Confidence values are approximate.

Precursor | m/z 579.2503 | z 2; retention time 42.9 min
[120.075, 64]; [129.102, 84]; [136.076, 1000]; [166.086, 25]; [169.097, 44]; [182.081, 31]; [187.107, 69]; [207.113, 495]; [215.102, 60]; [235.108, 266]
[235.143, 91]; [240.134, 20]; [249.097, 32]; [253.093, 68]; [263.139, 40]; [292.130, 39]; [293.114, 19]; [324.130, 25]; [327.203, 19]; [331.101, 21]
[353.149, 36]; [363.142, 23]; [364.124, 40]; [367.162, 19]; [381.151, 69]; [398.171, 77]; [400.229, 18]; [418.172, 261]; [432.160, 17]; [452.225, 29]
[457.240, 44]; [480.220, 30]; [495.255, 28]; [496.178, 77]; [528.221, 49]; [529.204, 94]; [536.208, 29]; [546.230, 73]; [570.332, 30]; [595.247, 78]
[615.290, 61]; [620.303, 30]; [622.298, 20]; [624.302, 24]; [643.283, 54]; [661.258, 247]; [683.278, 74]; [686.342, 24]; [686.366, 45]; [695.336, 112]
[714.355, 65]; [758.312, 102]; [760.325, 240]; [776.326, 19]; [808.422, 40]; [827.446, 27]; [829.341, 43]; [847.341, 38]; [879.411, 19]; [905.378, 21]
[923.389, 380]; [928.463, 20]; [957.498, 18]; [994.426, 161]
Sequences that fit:
1. YAYVDQHDF: 99%
Formula: C54H68N12O17
Calculated mass: 1156.4825 Da
Precursor mass error: +3.0 ppm
Explained intensity: 71%
Neutral mass: 1156.486 Da
What each peak is:
[120.075, 64] "?"; [129.102, 84] "?"; [136.076, 1000] "immonium Y"; [166.086, 25] "y1"; [169.097, 44] "?"; [182.081, 31] "?"; [187.107, 69] "internal VD-CO"; [207.113, 495] "a2"; [215.102, 60] "internal VD"; [235.108, 266] "b2"
[235.143, 91] "internal YV-CO"; [240.134, 20] "?"; [249.097, 32] "?"; [253.093, 68] "internal HD"; [263.139, 40] "internal YV"; [292.130, 39] "?"; [293.114, 19] "?"; [324.130, 25] "?"; [327.203, 19] "?"; [331.101, 21] "?"
[353.149, 36] "?"; [363.142, 23] "?"; [364.124, 40] "?"; [367.162, 19] "?"; [381.151, 69] "internal DQH"; [398.171, 77] "b3"; [400.229, 18] "?"; [418.172, 261] "y3"; [432.160, 17] "?"; [452.225, 29] "?"
[457.240, 44] "?"; [480.220, 30] "internal VDQH"; [495.255, 28] "?"; [496.178, 77] "internal DQHD"; [528.221, 49] "y4-H2O"; [529.204, 94] "y4-NH3"; [536.208, 29] "?"; [546.230, 73] "y4"; [570.332, 30] "?"; [595.247, 78] "?"
[615.290, 61] "?"; [620.303, 30] "?"; [622.298, 20] "?"; [624.302, 24] "?"; [643.283, 54] "?"; [661.258, 247] "y5"; [683.278, 74] "?"; [686.342, 24] "?"; [686.366, 45] "?"; [695.336, 112] "?"
[714.355, 65] "?"; [758.312, 102] "?"; [760.325, 240] "y6"; [776.326, 19] "?"; [808.422, 40] "?"; [827.446, 27] "?"; [829.341, 43] "?"; [847.341, 38] "?"; [879.411, 19] "?"; [905.378, 21] "y7-H2O"
[923.389, 380] "y7"; [928.463, 20] "?"; [957.498, 18] "?"; [994.426, 161] "y8"

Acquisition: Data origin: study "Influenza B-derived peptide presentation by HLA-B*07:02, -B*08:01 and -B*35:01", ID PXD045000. The analysed material came from Homo sapiens. The sample: strain: C1R.B*35:01; material: B-lymphoblastoid cells; genotype: transfected with HLA-B*35:01; treatment: uninfected; extract: HLA class I peptides immunopurified with W6/32 antibody; fraction: pool 6. The peptides went into the measurement without being digested by a protease. Instrument for these spectra: Q Exactive.